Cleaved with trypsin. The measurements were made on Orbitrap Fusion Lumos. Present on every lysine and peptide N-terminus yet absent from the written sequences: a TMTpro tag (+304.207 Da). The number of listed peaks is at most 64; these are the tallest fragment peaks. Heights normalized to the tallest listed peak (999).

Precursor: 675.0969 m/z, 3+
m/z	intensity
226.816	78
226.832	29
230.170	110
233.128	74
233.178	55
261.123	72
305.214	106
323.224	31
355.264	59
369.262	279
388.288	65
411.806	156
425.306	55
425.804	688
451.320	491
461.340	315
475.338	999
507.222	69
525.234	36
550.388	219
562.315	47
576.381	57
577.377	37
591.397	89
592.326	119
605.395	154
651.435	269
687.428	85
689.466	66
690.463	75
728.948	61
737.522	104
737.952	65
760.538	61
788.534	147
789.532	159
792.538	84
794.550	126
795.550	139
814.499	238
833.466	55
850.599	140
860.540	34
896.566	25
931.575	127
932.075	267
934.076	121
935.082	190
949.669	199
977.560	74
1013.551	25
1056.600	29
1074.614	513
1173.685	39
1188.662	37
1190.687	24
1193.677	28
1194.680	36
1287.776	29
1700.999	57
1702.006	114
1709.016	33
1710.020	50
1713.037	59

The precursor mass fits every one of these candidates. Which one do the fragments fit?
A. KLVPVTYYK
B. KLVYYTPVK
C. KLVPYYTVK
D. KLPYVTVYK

Which one? C, KLVPYYTVK. Series b and y, matched ions: 10 for A, 10 for B, 14 for C and 8 for D.

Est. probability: 99%
Assigned peaks:
- 233.128: internal PY-CO
- 261.123: internal PY
- 305.214: whole tag
- 369.262: b1++
- 425.804: b2++
- 451.320: y1+
- 475.338: b3++
- 525.234: internal PYYT
- 550.388: y2+
- 605.395: b5++
- 651.435: y3+
- 737.522: b1+
- 814.499: y4+
- 850.599: b2+
- 949.669: b3+
- 977.560: y5+
- 1056.600: y6-H2O+
- 1074.614: y6+
- 1173.685: y7+